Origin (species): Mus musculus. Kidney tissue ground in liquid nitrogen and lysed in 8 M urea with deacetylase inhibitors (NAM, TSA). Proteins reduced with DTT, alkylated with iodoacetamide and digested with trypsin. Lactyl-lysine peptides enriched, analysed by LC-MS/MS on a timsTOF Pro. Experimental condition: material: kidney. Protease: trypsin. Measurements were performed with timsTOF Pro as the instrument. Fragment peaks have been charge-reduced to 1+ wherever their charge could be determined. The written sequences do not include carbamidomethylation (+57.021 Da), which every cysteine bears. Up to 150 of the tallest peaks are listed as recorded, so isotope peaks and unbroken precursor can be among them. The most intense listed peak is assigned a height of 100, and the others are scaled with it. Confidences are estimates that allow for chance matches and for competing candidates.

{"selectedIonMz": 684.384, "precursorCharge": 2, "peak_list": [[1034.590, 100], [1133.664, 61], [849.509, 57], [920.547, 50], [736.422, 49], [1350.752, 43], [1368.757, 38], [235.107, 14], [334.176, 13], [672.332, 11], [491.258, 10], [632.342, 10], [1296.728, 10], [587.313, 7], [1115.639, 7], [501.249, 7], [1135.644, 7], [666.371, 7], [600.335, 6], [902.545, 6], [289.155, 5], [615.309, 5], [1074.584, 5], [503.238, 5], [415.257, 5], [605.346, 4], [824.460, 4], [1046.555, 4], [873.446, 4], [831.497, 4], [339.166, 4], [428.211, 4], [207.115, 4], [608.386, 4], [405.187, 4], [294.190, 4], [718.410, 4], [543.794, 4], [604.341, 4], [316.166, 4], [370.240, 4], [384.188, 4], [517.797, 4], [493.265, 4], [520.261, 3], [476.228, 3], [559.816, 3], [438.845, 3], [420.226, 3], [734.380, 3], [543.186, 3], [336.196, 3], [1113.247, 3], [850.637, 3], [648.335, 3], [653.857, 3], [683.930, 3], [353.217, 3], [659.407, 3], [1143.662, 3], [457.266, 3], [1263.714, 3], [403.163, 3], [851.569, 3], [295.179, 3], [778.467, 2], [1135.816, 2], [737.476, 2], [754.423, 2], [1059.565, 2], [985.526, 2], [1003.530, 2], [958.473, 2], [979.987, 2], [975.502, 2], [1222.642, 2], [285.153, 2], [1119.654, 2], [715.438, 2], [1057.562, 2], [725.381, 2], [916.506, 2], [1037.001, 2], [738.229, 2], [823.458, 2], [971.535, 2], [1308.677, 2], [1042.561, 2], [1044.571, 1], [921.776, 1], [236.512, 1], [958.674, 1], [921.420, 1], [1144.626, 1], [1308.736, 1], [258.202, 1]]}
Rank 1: AYVNAIEK(+86.04)VFK
Confidence: 90%
PTMs: hydroxyisobutyrylation on K8
Elemental formula: C65H102N14O18
Calculated monoisotopic mass: 1366.7497 Da
Intensity explained: 58%
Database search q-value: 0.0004
From protein: Glutamate dehydrogenase 1, mitochondrial (Glud1, P26443)
Protein positions: 538-548
Species: Mus musculus
Specificity: one end was not made by the enzyme
Residues the ladder does not order: E7-K8, F10-K11
Marked peaks: 736.422 (y(5)) | 849.509 (y(6)) | 920.547 (y(7)) | 1034.590 (y(8)) | 517.797 (y(8)^2+) | 1133.664 (y(9)) | 1296.728 (y(10)) | 235.107 (b(2)) | 334.176 (b(3)) | 632.342 (b(6)) | 975.502 (b(8)) | 1074.584 (b(9)) | 718.410 (y(5)-18) | 831.497 (y(6)-18) | 902.545 (y(7)-18) | 1115.639 (y(9)-18) | 316.166 (b(3)-18) | 501.249 (b(5)-18) | 615.309 (b(6)-17) | 1057.562 (b(9)-17) | 207.115 (a(2)) | 428.211 (NAIE internal) | 457.266 (IEK(+86.04) internal)